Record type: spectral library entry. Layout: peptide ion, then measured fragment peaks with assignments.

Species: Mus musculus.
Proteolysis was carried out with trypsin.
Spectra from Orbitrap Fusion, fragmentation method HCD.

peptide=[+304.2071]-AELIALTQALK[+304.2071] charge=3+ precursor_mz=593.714
m=101.071 i=3 [imm(Q)]
m=101.992 i=2
m=102.055 i=3 [imm(E)]
m=103.146 i=2
m=104.337 i=2
m=110.072 i=3
m=114.405 i=2
m=119.082 i=3
m=120.081 i=5
m=124.256 i=3
m=124.748 i=3
m=136.076 i=4
m=146.256 i=3
m=157.134 i=6 [int IA-CO]
m=171.847 i=3
m=173.495 i=30
m=173.505 i=27
m=181.014 i=3
m=185.129 i=6 [int IA]
m=200.104 i=4 [int QA]
m=213.045 i=3
m=215.140 i=5 [int LT]
m=230.114 i=13 [int TQ]
m=230.171 i=4
m=268.166 i=15
m=283.141 i=4 [int TQA-H2O]
m=285.010 i=5
m=301.152 i=6 [int TQA]
m=305.216 i=8 [tag ion]
m=309.694 i=4
m=355.071 i=5
m=366.237 i=31
m=377.431 i=3
m=401.755 i=21
m=414.052 i=3
m=440.728 i=3
m=450.318 i=8
m=451.322 i=66 [y1]
m=469.273 i=4
m=474.338 i=4
m=476.935 i=3
m=476.982 i=6
m=477.021 i=5
m=483.678 i=4
m=505.297 i=28 [b2]
m=508.331 i=7
m=508.822 i=11
m=564.407 i=43 [y2]
m=590.386 i=7 [a3]
m=617.378 i=4
m=618.381 i=100 [b3]
m=623.370 i=6
m=635.444 i=33 [y3]
m=689.419 i=12
m=731.465 i=63 [b4]
m=746.476 i=12 [y4-NH3]
m=763.503 i=11 [y4]
m=801.499 i=6
m=802.503 i=85 [b5]
m=808.981 i=6
m=864.553 i=9 [y5]
m=915.585 i=12 [b6]
m=998.623 i=8 [b7-H2O]
m=1263.385 i=4
m=1265.609 i=4
Posterior probability: 0.99

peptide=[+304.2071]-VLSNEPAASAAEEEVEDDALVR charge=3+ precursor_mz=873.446
m=102.055 i=7 [imm(E)]
m=120.081 i=5
m=136.076 i=3
m=141.102 i=6 [int PA-CO]
m=159.077 i=4 [int AS]
m=169.097 i=18 [int PA]
m=173.494 i=12
m=173.503 i=22
m=175.119 i=21 [y1]
m=193.569 i=3
m=201.088 i=4 [int AE]
m=227.102 i=4 [int EP]
m=229.119 i=3 [int EV]
m=230.114 i=6 [int AAS]
m=230.170 i=6
m=233.180 i=4
m=240.134 i=12 [int PAA]
m=241.083 i=5 [int EE-H2O]
m=257.161 i=3 [y2-NH3]
m=259.093 i=6 [int EE]
m=274.188 i=8 [y2]
m=305.215 i=8 [tag ion]
m=309.156 i=24
m=327.131 i=3
m=327.167 i=4 [int PAAS]
m=341.145 i=4 [int NEP]
m=350.720 i=4
m=368.516 i=3
m=369.141 i=14
m=376.289 i=5 [a1]
m=380.194 i=5
m=387.272 i=5 [y3]
m=388.291 i=4
m=398.204 i=4 [int PAASA]
m=404.285 i=20 [b1]
m=406.729 i=4
m=418.300 i=3
m=419.258 i=4
m=424.248 i=11
m=440.177 i=9
m=450.319 i=4
m=451.321 i=27
m=458.309 i=27 [y4]
m=464.260 i=4
m=472.772 i=9
m=477.338 i=4
m=477.385 i=3
m=499.284 i=3
m=508.293 i=9
m=509.202 i=3
m=517.368 i=14 [b2]
m=538.354 i=4
m=543.810 i=11
m=554.219 i=6
m=564.405 i=6
m=573.336 i=18 [y5]
m=578.321 i=5
m=586.394 i=4 [b3-H2O]
m=604.400 i=13 [b3]
m=613.838 i=7
m=637.401 i=20
m=667.305 i=22
m=688.362 i=15 [y6]
m=696.366 i=8
m=718.443 i=24 [b4]
m=736.469 i=5
m=790.502 i=29
m=815.443 i=4
m=817.406 i=28 [y7]
m=819.489 i=9 [a5]
m=829.472 i=4 [b5-H2O]
m=830.463 i=5 [b5-NH3]
m=843.435 i=13
m=846.482 i=9
m=847.486 i=100 [b5]
m=864.990 i=6
m=904.494 i=7
m=909.445 i=4
m=916.474 i=18 [y8]
m=956.518 i=17
m=1015.578 i=10 [b7]
m=1027.510 i=6 [y9-H2O]
m=1045.518 i=19 [y9]
m=1062.592 i=34
m=1086.614 i=9 [b8]
m=1146.669 i=7
m=1156.542 i=6 [y10-H2O]
m=1173.646 i=6 [b9]
m=1174.560 i=23 [y10]
m=1228.620 i=3
m=1244.682 i=4 [b10]
m=1285.586 i=5 [y11-H2O]
m=1303.601 i=20 [y11]
m=1374.640 i=26 [y12]
m=1445.675 i=7 [y13]
m=1532.712 i=6 [y14]
m=1584.847 i=4
m=1585.879 i=5
m=1603.739 i=3 [y15]
m=1720.715 i=3
Posterior probability: 0.99

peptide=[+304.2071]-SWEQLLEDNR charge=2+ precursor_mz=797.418
m=101.071 i=6 [imm(Q)]
m=102.055 i=6 [imm(E)]
m=103.880 i=4
m=107.793 i=5
m=111.286 i=5
m=120.081 i=26
m=146.296 i=6
m=158.900 i=5
m=171.114 i=6
m=173.129 i=7
m=173.494 i=69
m=173.504 i=100
m=175.119 i=28 [y1]
m=181.539 i=6
m=199.108 i=10
m=205.467 i=8
m=211.327 i=8
m=215.139 i=7
m=215.171 i=6
m=225.027 i=7
m=227.104 i=8
m=230.171 i=25
m=233.181 i=11
m=245.077 i=12
m=249.740 i=7
m=272.135 i=13 [y2-NH3]
m=288.531 i=7
m=289.163 i=81 [y2]
m=302.366 i=7
m=305.217 i=17 [tag ion]
m=323.227 i=26
m=388.290 i=8
m=404.189 i=10 [y3]
m=433.274 i=8
m=435.776 i=8
m=451.323 i=65
m=476.751 i=13
m=476.796 i=13
m=476.832 i=12
m=512.278 i=12
m=548.375 i=30
m=550.390 i=19
m=578.317 i=11
m=580.363 i=10
m=693.363 i=8
m=706.368 i=16
m=752.718 i=9
m=776.489 i=19
m=777.412 i=18
m=835.432 i=17 [b4]
m=856.438 i=9
m=924.479 i=27
m=948.518 i=10 [b5]
m=1041.049 i=8
m=1414.681 i=11
m=1431.714 i=19
m=1432.714 i=38
m=1436.713 i=28
m=1438.722 i=38
m=1596.435 i=10
Posterior probability: 0.99